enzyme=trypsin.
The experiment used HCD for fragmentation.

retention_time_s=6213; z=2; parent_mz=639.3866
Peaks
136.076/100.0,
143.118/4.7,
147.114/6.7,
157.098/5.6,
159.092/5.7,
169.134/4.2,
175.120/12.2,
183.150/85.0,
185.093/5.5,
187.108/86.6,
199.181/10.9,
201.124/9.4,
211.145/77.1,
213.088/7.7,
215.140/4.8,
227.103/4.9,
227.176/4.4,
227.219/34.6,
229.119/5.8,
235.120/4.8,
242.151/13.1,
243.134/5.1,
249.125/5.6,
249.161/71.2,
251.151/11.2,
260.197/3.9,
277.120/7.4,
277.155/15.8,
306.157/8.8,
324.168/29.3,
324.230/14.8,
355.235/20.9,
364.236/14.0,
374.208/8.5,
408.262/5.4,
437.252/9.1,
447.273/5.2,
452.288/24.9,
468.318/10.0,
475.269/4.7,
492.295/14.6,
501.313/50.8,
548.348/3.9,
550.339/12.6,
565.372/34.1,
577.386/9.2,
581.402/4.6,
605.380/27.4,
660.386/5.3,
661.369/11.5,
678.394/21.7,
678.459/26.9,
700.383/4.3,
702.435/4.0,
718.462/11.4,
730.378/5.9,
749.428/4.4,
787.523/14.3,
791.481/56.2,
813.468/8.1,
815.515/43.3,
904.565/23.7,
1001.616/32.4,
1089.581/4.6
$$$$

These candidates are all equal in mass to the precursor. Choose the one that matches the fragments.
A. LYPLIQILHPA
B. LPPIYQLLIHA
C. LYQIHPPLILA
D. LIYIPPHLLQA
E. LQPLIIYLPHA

LYPLIQILHPA, listed as A.

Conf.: 99%
Labelled peaks: Y immonium = 136.076; PL-CO internal = 183.150; y2 = 187.108; LI-CO internal = 199.181; PL internal = 211.145; LI internal = 227.176; HP internal = 235.120; IQ internal = 242.151; a2 = 249.161; LH internal = 251.151; b2 = 277.155; y3-H2O = 306.157; y3 = 324.168; PLI internal = 324.230; LIQ internal = 355.235; ILH internal = 364.236; b3 = 374.208; y4 = 437.252; PLIQ internal = 452.288; LIQI internal = 468.318; QILH internal = 492.295; y9(2+) = 501.313; y5 = 550.339; PLIQI internal = 565.372; y6-NH3 = 661.369; y6 = 678.394; PLIQIL internal = 678.459; y7 = 791.481; y8 = 904.565; y9 = 1001.616